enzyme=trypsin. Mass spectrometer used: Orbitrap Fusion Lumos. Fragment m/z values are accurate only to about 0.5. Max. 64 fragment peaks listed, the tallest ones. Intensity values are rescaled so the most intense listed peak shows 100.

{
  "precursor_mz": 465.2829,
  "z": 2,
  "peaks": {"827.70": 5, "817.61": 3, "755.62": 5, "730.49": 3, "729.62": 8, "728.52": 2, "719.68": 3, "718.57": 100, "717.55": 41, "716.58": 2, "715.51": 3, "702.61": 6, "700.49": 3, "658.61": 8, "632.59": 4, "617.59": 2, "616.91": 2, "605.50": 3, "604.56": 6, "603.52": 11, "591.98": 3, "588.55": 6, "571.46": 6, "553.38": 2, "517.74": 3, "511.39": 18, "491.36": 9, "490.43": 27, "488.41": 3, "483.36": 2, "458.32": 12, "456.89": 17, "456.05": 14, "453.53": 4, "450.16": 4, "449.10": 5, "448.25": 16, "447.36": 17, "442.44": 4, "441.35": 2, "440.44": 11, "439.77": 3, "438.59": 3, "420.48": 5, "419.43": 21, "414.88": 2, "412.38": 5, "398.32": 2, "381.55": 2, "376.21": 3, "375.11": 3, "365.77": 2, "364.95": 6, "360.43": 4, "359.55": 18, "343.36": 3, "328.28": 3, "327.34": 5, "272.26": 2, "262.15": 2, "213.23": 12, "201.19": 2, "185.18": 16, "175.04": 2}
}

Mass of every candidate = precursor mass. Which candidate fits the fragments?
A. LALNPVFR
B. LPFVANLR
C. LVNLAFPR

Best fit: C
Matched b and y ions per candidate: 5 for A, 5 for B and 13 for C.

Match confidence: 99%
Fragment ions: y2 at 272.26; y3 at 419.43; y4 at 490.43; y5 at 603.52; y6 at 717.55; y6++ at 359.55; b2 at 213.23; b3 at 327.34; b4 at 440.44; b5 at 511.39; b6 at 658.61; b7 at 755.62; y6-NH3 at 700.49; a2 at 185.18; a4 at 412.38; y3 M+1 at 420.48; b4 M+1 at 441.35; y4 M+1 at 491.36